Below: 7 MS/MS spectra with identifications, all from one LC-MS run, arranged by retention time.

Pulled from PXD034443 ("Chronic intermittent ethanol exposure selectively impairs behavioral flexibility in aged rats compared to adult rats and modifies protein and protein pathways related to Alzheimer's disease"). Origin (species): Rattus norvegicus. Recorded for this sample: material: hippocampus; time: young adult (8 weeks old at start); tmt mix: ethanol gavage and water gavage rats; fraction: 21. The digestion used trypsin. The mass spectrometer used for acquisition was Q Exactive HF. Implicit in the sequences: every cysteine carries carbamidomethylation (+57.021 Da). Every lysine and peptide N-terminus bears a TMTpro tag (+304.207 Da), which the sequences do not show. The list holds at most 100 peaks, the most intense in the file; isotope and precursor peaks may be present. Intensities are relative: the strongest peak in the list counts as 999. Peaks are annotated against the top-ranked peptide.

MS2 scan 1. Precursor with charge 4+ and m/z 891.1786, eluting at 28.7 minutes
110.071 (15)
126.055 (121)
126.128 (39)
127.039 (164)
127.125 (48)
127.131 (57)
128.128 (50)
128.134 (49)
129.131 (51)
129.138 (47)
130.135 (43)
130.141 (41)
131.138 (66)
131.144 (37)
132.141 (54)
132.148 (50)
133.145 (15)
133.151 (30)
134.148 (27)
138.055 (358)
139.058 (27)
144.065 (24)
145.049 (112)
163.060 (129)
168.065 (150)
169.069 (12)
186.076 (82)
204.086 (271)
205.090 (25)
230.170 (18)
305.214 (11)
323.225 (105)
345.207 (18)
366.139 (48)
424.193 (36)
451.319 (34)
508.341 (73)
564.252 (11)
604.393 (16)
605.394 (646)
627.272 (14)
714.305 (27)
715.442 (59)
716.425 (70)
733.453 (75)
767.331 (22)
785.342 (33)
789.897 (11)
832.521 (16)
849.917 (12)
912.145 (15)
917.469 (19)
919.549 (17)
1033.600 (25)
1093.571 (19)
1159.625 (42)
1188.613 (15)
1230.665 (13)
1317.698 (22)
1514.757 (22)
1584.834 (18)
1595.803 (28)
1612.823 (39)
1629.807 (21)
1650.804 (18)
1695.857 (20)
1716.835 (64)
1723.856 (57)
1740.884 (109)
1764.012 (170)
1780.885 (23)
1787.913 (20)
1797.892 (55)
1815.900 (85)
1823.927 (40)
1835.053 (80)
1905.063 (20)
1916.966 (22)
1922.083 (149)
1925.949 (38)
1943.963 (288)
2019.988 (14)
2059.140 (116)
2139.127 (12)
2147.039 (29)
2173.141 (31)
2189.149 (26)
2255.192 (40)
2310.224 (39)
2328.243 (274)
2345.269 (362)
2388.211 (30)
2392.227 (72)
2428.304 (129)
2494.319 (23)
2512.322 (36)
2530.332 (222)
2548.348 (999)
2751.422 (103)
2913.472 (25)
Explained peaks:
- y(1) +K, 451.319
- y(2) +G, 508.341
- y(3) +P, 605.394
- y(4) +Q, 733.453
- y(5) +V, 832.521
- y(6) +S, 919.549
- y(7) +N, 1033.600
- b(13), 1612.823
- b(14) +Q, 1740.884
- y(4)-H2O, 715.442
- y(4)-NH3, 716.425
- b(13)-NH3, 1595.803
- b(14)-NH3, 1723.856
- a(13), 1584.834
- HexNAc fragment oxonium, 138.055
- HexNAc fragment oxonium, 144.065
- HexNAc-2H2O oxonium, 168.065
- HexNAc-H2O oxonium, 186.076
- HexNAc oxonium, 204.086
- HexHexNAc oxonium, 366.139
- Y0, 2345.269
- Y1, 2548.348
- Y2, 2751.422
- Y3, 2913.472
- imm. H, 110.071
- tag ion, 305.214
- reporter ion, 126.128
- reporter ion, 127.125
- reporter ion, 127.131
- reporter ion, 128.128
- reporter ion, 128.134
- reporter ion, 129.131
- reporter ion, 129.138
- reporter ion, 130.135
- reporter ion, 130.141
- reporter ion, 131.138
- reporter ion, 131.144
- reporter ion, 132.141
- reporter ion, 132.148
- reporter ion, 133.145
- reporter ion, 133.151
- reporter ion, 134.148
- HexNAc fragment oxonium 13C, 139.058
- HexNAc-2H2O oxonium 13C, 169.069
- HexNAc oxonium 13C, 205.090
Proposed peptide: TAN(HexNAc2Hex5)HSAPSLENSVQPGK 90%
Mods: an N-glycan of composition HexNAc2Hex5 on N3
Theoretical neutral mass: 3560.6861 Da
Matched intensity: 58%
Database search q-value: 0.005
From protein: Glutathione hydrolase 7 (Ggt7, Q99MZ4)
Precursor neutral mass: 3560.685 Da
Residues the ladder does not order: T1-E10

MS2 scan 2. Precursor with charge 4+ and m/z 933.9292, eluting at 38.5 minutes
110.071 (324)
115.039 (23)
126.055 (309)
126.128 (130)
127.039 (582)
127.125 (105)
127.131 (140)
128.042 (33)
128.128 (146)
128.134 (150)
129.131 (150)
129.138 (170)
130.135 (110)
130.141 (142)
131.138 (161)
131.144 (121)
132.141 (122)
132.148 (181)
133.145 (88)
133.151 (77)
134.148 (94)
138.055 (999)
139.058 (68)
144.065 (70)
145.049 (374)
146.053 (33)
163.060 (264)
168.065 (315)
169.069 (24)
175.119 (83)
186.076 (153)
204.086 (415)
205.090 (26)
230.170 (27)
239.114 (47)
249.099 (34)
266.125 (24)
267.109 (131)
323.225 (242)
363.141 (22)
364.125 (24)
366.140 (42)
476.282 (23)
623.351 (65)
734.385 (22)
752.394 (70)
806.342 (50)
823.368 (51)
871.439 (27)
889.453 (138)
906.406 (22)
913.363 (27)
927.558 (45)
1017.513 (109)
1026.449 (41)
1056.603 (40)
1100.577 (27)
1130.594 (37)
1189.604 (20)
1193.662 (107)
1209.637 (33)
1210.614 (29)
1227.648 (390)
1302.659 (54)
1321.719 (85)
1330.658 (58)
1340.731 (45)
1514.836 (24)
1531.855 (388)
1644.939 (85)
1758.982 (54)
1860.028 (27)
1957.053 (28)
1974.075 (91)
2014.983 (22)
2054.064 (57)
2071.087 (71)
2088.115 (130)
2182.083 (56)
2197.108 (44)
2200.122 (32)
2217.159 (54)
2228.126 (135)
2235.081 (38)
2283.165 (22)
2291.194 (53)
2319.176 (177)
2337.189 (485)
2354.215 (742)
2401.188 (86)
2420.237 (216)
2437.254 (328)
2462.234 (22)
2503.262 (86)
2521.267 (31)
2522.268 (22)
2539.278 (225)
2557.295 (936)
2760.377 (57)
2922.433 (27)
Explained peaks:
- y(1) +R, 175.119
- y(4) +SLT, 476.282
- y(5) +F, 623.351
- y(6) +E, 752.394
- y(7) +H, 889.453
- y(8) +Q, 1017.513
- y(9) +I, 1130.594
- y(10) +P, 1227.648
- y(11) +L, 1340.731
- y(6)-H2O, 734.385
- y(7)-H2O, 871.439
- y(10)-H2O, 1209.637
- y(10)-NH3, 1210.614
- HexNAc fragment oxonium, 138.055
- HexNAc fragment oxonium, 144.065
- HexNAc-2H2O oxonium, 168.065
- HexNAc-H2O oxonium, 186.076
- HexNAc oxonium, 204.086
- HexHexNAc oxonium, 366.140
- Y0, 2354.215
- Y1, 2557.295
- Y2, 2760.377
- Y3, 2922.433
- int(HE-CO), 239.114
- int(HE-H2O), 249.099
- int(QH), 266.125
- int(HE), 267.109
- imm. H, 110.071
- reporter ion, 126.128
- reporter ion, 127.125
- reporter ion, 127.131
- reporter ion, 128.128
- reporter ion, 128.134
- reporter ion, 129.131
- reporter ion, 129.138
- reporter ion, 130.135
- reporter ion, 130.141
- reporter ion, 131.138
- reporter ion, 131.144
- reporter ion, 132.141
- reporter ion, 132.148
- reporter ion, 133.145
- reporter ion, 133.151
- reporter ion, 134.148
- HexNAc fragment oxonium 13C, 139.058
- HexNAc-2H2O oxonium 13C, 169.069
- HexNAc oxonium 13C, 205.090
Proposed peptide: HEN(HexNAc2Hex6)NTNLPIQHEFSLTR 90%
Mods: an N-glycan of composition HexNAc2Hex6 on N3
Theoretical neutral mass: 3731.6856 Da
Matched intensity: 57%
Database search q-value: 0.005
From protein: Thy-1 membrane glycoprotein (Thy1, P01830)
Precursor neutral mass: 3731.688 Da
Residues the ladder does not order: H1-N6, S14-T16

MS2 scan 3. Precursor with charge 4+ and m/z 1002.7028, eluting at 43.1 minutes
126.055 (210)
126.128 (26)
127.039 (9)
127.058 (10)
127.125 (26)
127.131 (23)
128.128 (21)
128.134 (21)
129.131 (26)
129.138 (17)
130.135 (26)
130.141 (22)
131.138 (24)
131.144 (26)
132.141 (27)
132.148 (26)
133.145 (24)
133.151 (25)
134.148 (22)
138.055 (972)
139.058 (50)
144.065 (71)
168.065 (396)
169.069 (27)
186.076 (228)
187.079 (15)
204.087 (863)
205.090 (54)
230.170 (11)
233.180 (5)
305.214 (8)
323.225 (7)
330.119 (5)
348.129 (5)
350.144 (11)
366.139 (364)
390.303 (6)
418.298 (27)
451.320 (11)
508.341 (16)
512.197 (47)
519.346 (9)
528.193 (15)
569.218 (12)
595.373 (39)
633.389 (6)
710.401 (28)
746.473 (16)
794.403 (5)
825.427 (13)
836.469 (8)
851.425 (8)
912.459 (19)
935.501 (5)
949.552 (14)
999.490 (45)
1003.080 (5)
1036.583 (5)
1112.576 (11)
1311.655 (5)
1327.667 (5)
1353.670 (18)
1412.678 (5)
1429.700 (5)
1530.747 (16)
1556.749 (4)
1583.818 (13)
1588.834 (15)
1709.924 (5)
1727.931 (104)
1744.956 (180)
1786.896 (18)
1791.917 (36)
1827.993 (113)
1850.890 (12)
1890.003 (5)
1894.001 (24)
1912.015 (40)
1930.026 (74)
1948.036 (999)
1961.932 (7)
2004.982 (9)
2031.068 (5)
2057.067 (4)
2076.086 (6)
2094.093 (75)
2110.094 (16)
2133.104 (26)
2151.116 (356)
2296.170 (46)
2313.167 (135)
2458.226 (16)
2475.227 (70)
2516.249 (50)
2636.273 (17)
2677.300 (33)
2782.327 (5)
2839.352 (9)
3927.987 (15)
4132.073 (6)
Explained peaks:
- y(1) +K, 451.320
- y(2) +G, 508.341
- y(3) +S, 595.373
- y(4) +D, 710.401
- y(5) +D, 825.427
- y(6) +S, 912.459
- y(7) +S, 999.490
- y(8) +I, 1112.576
- b(1) +I, 418.298
- b(4) +TNI, 746.473
- HexNAc fragment oxonium, 138.055
- HexNAc fragment oxonium, 144.065
- HexNAc-2H2O oxonium, 168.065
- HexNAc-H2O oxonium, 186.076
- HexNAc oxonium, 204.087
- HexHexNAc oxonium, 366.139
- HexHexNAcFuc oxonium, 512.197
- Hex2HexNAc oxonium, 528.193
- Y0, 1744.956
- Y1, 1948.036
- Y1+Fuc, 2094.093
- Y2, 2151.116
- Y3, 2313.167
- Y4, 2475.227
- tag ion, 305.214
- reporter ion, 126.128
- reporter ion, 127.125
- reporter ion, 127.131
- reporter ion, 128.128
- reporter ion, 128.134
- reporter ion, 129.131
- reporter ion, 129.138
- reporter ion, 130.135
- reporter ion, 130.141
- reporter ion, 131.138
- reporter ion, 131.144
- reporter ion, 132.141
- reporter ion, 132.148
- reporter ion, 133.145
- reporter ion, 133.151
- reporter ion, 134.148
- HexNAc fragment oxonium 13C, 139.058
- HexNAc-2H2O oxonium 13C, 169.069
- HexNAc-H2O oxonium 13C, 187.079
- HexNAc oxonium 13C, 205.090
Proposed peptide: ITNISSDDSGK carrying about 2263 Da of N-glycan of unsettled composition 90%
Precursor neutral mass: 4006.782 Da

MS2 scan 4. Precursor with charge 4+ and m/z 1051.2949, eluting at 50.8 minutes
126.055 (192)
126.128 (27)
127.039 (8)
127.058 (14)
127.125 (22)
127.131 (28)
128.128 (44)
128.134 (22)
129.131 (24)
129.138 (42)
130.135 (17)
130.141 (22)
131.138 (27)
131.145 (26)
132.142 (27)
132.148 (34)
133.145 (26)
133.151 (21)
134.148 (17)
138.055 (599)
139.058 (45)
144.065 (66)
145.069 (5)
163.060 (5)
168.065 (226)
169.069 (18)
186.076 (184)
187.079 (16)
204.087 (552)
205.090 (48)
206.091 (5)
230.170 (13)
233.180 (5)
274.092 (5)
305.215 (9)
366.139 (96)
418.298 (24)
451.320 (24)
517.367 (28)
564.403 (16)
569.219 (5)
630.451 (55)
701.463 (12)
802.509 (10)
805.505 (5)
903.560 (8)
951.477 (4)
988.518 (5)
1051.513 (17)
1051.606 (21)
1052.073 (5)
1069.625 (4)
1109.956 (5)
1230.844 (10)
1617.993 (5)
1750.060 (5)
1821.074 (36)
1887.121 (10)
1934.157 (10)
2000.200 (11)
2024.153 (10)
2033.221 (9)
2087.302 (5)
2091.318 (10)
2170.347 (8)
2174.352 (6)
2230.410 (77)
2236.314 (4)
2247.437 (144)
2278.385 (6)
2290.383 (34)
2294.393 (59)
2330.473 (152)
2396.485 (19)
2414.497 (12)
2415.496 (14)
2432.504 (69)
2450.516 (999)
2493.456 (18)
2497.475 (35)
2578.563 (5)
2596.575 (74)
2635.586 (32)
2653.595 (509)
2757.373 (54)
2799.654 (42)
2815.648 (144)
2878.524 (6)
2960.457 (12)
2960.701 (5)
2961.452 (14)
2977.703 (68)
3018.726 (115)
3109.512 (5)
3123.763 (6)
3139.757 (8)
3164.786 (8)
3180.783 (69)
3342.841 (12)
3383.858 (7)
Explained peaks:
- y(1) +K, 451.320
- y(2) +L, 564.403
- y(3) +H, 701.463
- y(4) +T, 802.509
- b(1) +L, 418.298
- b(2) +V, 517.367
- b(3) +L, 630.451
- b(6) +PAK, 1230.844
- HexNAc fragment oxonium, 138.055
- HexNAc fragment oxonium, 144.065
- HexNAc-2H2O oxonium, 168.065
- HexNAc-H2O oxonium, 186.076
- HexNAc oxonium, 204.087
- HexHexNAc oxonium, 366.139
- Y0, 2247.437
- Y1, 2450.516
- Y2, 2653.595
- Y3, 2815.648
- Y4, 2977.703
- tag ion, 305.215
- reporter ion, 126.128
- reporter ion, 127.125
- reporter ion, 127.131
- reporter ion, 128.128
- reporter ion, 128.134
- reporter ion, 129.131
- reporter ion, 129.138
- reporter ion, 130.135
- reporter ion, 130.141
- reporter ion, 131.138
- reporter ion, 131.145
- reporter ion, 132.142
- reporter ion, 132.148
- reporter ion, 133.145
- reporter ion, 133.151
- reporter ion, 134.148
- HexNAc fragment oxonium 13C, 139.058
- HexNAc fragment oxonium 13C, 145.069
- HexNAc-2H2O oxonium 13C, 169.069
- HexNAc-H2O oxonium 13C, 187.079
- HexNAc oxonium 13C, 205.090
- HexNAc oxonium 13C2, 206.091
Proposed peptide: LVLPAKNTTHLK, glycosylated (about 1955 Da of glycan, composition uncertain) 90%
Precursor neutral mass: 4201.150 Da

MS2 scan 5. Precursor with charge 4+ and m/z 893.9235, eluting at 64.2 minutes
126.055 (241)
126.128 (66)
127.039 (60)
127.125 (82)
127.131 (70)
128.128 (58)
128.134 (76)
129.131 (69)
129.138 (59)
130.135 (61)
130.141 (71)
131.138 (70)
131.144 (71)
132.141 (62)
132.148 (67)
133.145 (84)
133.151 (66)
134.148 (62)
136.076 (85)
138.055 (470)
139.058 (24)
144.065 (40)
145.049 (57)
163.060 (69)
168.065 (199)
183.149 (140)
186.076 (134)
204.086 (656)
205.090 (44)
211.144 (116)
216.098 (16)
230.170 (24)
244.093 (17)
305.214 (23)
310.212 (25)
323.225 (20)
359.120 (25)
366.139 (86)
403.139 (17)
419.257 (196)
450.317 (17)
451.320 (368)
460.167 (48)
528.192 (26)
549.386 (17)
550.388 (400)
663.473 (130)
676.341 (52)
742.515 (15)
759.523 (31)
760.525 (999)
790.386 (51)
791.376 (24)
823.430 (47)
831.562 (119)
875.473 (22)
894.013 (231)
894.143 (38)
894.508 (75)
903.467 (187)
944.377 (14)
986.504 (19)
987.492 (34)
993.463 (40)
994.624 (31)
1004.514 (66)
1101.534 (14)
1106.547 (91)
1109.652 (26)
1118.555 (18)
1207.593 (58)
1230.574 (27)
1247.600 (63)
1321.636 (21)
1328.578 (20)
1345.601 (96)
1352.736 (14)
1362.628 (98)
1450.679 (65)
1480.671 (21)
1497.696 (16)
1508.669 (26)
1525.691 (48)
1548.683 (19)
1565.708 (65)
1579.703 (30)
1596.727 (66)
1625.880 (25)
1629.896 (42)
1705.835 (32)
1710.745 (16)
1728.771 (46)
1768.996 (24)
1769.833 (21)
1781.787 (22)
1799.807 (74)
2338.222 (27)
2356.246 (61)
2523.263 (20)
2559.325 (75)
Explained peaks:
- y(1) +K, 451.320
- y(2) +V, 550.388
- y(3) +L, 663.473
- y(4) +P, 760.525
- y(5) +A, 831.562
- y(6) +Y, 994.624
- y(7) +D, 1109.652
- y(9) +NE, 1352.736
- b(1) +N, 419.257
- b(3) +PC, 676.341
- b(4) +N, 790.386
- b(5) +I, 903.467
- b(6) +T, 1004.514
- b(7) +N, 1118.555
- b(8) +E, 1247.600
- b(9) +D, 1362.628
- b(10) +Y, 1525.691
- b(11) +A, 1596.727
- y(4)-H2O, 742.515
- b(6)-H2O, 986.504
- b(6)-NH3, 987.492
- b(7)-NH3, 1101.534
- b(8)-NH3, 1230.574
- b(9)-NH3, 1345.601
- b(10)-NH3, 1508.669
- b(11)-NH3, 1579.703
- a(5), 875.473
- a(10), 1497.696
- HexNAc fragment oxonium, 138.055
- HexNAc fragment oxonium, 144.065
- HexNAc-2H2O oxonium, 168.065
- HexNAc-H2O oxonium, 186.076
- HexNAc oxonium, 204.086
- HexHexNAc oxonium, 366.139
- Hex2HexNAc oxonium, 528.192
- Y0, 2356.246
- Y1, 2559.325
- int(PL-CO), 183.149
- int(PL), 211.144
- int(TN), 216.098
- int(NE), 244.093
- int(PLV), 310.212
- int(NED), 359.120
- int(TNED), 460.167
- imm. Y, 136.076
- tag ion, 305.214
- reporter ion, 126.128
- reporter ion, 127.125
- reporter ion, 127.131
- reporter ion, 128.128
- reporter ion, 128.134
- reporter ion, 129.131
- reporter ion, 129.138
- reporter ion, 130.135
- reporter ion, 130.141
- reporter ion, 131.138
- reporter ion, 131.144
- reporter ion, 132.141
- reporter ion, 132.148
- reporter ion, 133.145
- reporter ion, 133.151
- reporter ion, 134.148
- HexNAc fragment oxonium 13C, 139.058
- HexNAc oxonium 13C, 205.090
Proposed peptide: NPCN(HexNAc2Hex5)ITNEDYAPLVK 90%
Mods: an N-glycan of composition HexNAc2Hex5 on N4
Theoretical neutral mass: 3571.6618 Da
Matched intensity: 79%
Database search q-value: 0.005
From protein: ADP-ribosyl cyclase/cyclic ADP-ribose hydrolase 1 (Cd38, Q64244)
Precursor neutral mass: 3571.665 Da
Residues the ladder does not order: P2-C3

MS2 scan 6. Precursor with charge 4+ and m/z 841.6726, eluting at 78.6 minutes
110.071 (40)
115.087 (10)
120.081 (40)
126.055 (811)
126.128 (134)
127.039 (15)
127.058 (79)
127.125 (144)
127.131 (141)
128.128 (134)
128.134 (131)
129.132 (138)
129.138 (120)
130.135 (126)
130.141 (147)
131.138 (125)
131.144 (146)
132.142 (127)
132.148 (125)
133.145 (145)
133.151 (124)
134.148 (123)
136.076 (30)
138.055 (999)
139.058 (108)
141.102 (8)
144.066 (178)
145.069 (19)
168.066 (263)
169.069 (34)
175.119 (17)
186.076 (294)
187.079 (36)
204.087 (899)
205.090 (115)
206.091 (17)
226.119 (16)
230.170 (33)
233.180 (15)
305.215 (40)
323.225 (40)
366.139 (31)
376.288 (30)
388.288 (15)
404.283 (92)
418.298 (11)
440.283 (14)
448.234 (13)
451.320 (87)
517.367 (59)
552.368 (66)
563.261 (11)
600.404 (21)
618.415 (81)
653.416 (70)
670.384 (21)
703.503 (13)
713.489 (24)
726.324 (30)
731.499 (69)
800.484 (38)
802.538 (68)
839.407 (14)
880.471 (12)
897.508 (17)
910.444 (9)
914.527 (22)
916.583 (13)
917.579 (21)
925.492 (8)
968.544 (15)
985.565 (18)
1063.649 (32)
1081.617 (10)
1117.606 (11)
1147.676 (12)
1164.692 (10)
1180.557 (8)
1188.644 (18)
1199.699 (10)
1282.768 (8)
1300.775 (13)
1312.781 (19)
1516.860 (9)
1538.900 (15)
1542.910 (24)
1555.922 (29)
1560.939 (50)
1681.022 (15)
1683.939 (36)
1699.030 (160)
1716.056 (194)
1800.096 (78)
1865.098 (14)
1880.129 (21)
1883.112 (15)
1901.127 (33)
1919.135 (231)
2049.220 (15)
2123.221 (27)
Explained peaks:
- y(1) +K, 451.320
- y(2) +T, 552.368
- y(3) +T, 653.416
- y(4) +F, 800.484
- y(5) +N, 914.527
- y(6) +A, 985.565
- y(9) +LTL, 1312.781
- b(1) +V, 404.283
- b(2) +L, 517.367
- b(3) +T, 618.415
- b(4) +L, 731.499
- b(5) +A, 802.538
- b(6) +N, 916.583
- b(7) +F, 1063.649
- y(5)-NH3, 897.508
- y(6)-NH3, 968.544
- y(7)-NH3, 1081.617
- b(3)-H2O, 600.404
- b(4)-H2O, 713.489
- b(8)-NH3, 1147.676
- a(1), 376.288
- a(4), 703.503
- HexNAc fragment oxonium, 138.055
- HexNAc fragment oxonium, 144.066
- HexNAc-2H2O oxonium, 168.066
- HexNAc-H2O oxonium, 186.076
- HexNAc oxonium, 204.087
- HexHexNAc oxonium, 366.139
- Y0, 1716.056
- Y1, 1919.135
- imm. F, 120.081
- tag ion, 305.215
- reporter ion, 126.128
- reporter ion, 127.125
- reporter ion, 127.131
- reporter ion, 128.128
- reporter ion, 128.134
- reporter ion, 129.132
- reporter ion, 129.138
- reporter ion, 130.135
- reporter ion, 130.141
- reporter ion, 131.138
- reporter ion, 131.144
- reporter ion, 132.142
- reporter ion, 132.148
- reporter ion, 133.145
- reporter ion, 133.151
- reporter ion, 134.148
- HexNAc fragment oxonium 13C, 139.058
- HexNAc fragment oxonium 13C, 145.069
- HexNAc-2H2O oxonium 13C, 169.069
- HexNAc-H2O oxonium 13C, 187.079
- HexNAc oxonium 13C, 205.090
- HexNAc oxonium 13C2, 206.091
Proposed peptide: VLTLANFTTK plus an N-glycan near 1648 Da; its composition is open 90%
Precursor neutral mass: 3362.661 Da

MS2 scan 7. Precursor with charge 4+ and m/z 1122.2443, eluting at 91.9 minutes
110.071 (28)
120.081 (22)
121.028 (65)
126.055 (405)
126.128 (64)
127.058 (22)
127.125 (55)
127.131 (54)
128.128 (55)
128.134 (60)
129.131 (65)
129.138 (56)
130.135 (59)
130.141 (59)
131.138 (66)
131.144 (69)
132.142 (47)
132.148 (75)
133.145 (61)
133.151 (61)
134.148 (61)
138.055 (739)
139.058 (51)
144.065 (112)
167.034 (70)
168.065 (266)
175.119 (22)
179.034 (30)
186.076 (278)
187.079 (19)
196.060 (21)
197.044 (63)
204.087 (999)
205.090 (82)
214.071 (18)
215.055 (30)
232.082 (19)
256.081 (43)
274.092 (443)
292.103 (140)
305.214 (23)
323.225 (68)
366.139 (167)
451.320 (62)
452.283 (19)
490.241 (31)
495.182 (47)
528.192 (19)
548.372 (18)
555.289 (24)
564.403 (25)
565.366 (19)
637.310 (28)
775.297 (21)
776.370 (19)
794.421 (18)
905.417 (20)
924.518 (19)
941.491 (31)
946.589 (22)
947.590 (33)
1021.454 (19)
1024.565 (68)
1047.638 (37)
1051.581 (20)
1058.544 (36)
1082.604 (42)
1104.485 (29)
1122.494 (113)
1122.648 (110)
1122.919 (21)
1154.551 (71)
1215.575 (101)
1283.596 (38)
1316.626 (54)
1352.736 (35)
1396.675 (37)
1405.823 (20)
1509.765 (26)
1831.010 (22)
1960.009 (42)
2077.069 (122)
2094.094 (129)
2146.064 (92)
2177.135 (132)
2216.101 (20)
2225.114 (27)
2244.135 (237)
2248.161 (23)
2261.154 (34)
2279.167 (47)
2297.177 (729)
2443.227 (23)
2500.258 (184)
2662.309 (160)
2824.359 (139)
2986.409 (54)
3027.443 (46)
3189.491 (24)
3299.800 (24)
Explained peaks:
- y(1) +R, 175.119
- y(6), 776.370
- y(7) +E, 905.417
- y(10) +PNV, 1215.575
- y(11) +T, 1316.626
- b(1) +F, 452.283
- b(2) +L, 565.366
- HexNAc fragment oxonium, 138.055
- HexNAc fragment oxonium, 144.065
- HexNAc-2H2O oxonium, 168.065
- HexNAc-H2O oxonium, 186.076
- HexNAc oxonium, 204.087
- NeuAc-H2O oxonium, 274.092
- NeuAc oxonium, 292.103
- HexHexNAc oxonium, 366.139
- Hex2HexNAc oxonium, 528.192
- Y0, 2094.094
- Y1, 2297.177
- Y1+Fuc, 2443.227
- Y2, 2500.258
- Y3, 2662.309
- Y4, 2824.359
- Y5, 2986.409
- imm. F, 120.081
- tag ion, 305.214
- reporter ion, 126.128
- reporter ion, 127.125
- reporter ion, 127.131
- reporter ion, 128.128
- reporter ion, 128.134
- reporter ion, 129.131
- reporter ion, 129.138
- reporter ion, 130.135
- reporter ion, 130.141
- reporter ion, 131.138
- reporter ion, 131.144
- reporter ion, 132.142
- reporter ion, 132.148
- reporter ion, 133.145
- reporter ion, 133.151
- reporter ion, 134.148
- HexNAc fragment oxonium 13C, 139.058
- HexNAc-H2O oxonium 13C, 187.079
- HexNAc oxonium 13C, 205.090
Proposed peptide: FLN(HexNAc5Hex4Fuc1NeuAc2)VTPNVEVNVECR 90%
Mods: an N-glycan of composition HexNAc5Hex4Fuc1NeuAc2 on N3
Theoretical neutral mass: 4484.9469 Da
Matched intensity: 68%
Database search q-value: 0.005
From protein: Sodium/potassium-transporting ATPase subunit beta-2 (Atp1b2, P13638)
Precursor neutral mass: 4484.948 Da
Residues the ladder does not order: N3-V4, P6-V8, V10-C14